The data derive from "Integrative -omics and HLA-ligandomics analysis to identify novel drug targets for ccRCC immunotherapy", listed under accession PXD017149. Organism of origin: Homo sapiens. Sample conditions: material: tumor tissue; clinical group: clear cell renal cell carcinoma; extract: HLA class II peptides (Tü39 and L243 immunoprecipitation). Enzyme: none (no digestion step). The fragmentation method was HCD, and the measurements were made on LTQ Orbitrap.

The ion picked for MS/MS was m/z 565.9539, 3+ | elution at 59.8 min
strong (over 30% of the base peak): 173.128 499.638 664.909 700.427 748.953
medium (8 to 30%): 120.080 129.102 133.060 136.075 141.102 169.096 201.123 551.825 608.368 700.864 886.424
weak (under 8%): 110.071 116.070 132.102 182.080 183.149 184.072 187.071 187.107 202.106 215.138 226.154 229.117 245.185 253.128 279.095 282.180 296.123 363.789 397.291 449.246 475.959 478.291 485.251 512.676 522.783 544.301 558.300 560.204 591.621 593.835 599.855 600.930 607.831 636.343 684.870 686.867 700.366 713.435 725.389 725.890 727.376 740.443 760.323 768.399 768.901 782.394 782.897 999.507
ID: EGVRRALDFAVGEYN
Probability correct: 0.99
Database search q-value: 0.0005 | From protein: Cystatin-C (CST3, P01034) | Protein positions: 47-61 | Order not fixed by the main ion series: E1-G2, V3-D8
Identified fragments: 700.864 is b13(2+), 136.075 is imm Y, 133.060 is y1, 120.080 is imm F, 782.897 is b14(2+)+i, 782.394 is b14(2+), 449.246 is b8(2+), 636.343 is b12(2+), 607.831 is b11(2+), 558.300 is b10(2+), 296.123 is y2, 187.071 is b2, 279.095 is y2-17, 522.783 is b9(2+)